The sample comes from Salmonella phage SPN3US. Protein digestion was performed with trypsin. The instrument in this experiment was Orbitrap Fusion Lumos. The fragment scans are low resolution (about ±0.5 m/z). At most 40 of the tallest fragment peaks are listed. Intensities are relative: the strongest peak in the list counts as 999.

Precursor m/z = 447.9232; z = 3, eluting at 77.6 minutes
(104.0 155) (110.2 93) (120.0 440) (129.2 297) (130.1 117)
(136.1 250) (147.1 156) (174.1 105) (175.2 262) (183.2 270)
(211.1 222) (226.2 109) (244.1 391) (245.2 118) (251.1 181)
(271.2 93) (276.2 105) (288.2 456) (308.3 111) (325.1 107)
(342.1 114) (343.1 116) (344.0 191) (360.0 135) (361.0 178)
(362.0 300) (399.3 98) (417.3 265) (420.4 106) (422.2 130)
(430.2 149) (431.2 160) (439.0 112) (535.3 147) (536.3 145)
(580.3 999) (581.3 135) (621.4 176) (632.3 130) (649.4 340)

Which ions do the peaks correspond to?
y1 +R: 175.2
y2 +L: 288.2
y3 +E: 417.3
y4 +Y: 580.3
b2 +LP: 211.1
b3 +P: 308.3
b5 +LN: 535.3
b6 +N: 649.4
b6(2+): 325.1
y2-17: 271.2
y3-18: 399.3
a2: 183.2
Y immonium: 136.1
y4 isotope: 581.3

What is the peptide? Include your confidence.
LPPLNNIYELR 99%

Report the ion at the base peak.
m/z 580.3 is y4: the last 4 residues (YELR), charge 1+.

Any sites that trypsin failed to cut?
None.

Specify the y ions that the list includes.
y1, y2, y3 and y4.

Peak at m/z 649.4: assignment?
The signal at m/z 649.4 corresponds to b6, namely the first 6 residues (LPPLNN), charge 1+.